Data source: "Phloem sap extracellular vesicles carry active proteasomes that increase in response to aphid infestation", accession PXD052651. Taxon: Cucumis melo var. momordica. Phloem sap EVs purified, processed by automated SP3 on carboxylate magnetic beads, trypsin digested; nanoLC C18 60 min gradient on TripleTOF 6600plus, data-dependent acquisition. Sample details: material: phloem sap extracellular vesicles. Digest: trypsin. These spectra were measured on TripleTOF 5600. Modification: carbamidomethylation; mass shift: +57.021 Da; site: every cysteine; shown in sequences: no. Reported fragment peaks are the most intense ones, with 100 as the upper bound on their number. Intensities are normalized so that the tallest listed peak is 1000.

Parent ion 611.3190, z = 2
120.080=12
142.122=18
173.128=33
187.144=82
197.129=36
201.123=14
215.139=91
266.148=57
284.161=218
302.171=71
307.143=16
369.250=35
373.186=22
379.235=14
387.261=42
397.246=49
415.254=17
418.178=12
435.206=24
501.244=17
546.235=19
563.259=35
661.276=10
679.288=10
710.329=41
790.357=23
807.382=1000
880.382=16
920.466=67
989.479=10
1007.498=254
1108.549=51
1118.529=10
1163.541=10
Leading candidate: LTSLPFQQCK
Reliability: very strong
Modified residues: only the fixed ones
Chemical formula: C54H88N14O16S
Monoisotopic mass: 1220.6223 Da
Error: +0.9 ppm
Intensity explained: 93%
Observed mass: 1220.623 Da
Order not fixed by the main ion series: C9-K10
Assignments: 307.143 is y2 | 435.206 is y3 | 563.259 is y4 | 710.329 is y5 | 807.382 is y6 | 920.466 is y7 | 1007.498 is y8 | 1108.549 is y9 | 215.139 is b2 | 302.171 is b3 | 415.254 is b4 | 418.178 is y3-NH3 | 546.235 is y4-NH3 | 790.357 is y6-NH3 | 989.479 is y8-H2O | 197.129 is b2-H2O | 284.161 is b3-H2O | 397.246 is b4-H2O | 187.144 is a2 | 387.261 is a4 | 173.128 is int(SL-CO) | 201.123 is int(SL) | 373.186 is int(PFQ) | 501.244 is int(PFQQ) | 661.276 is int(PFQQC) | 120.080 is immonium F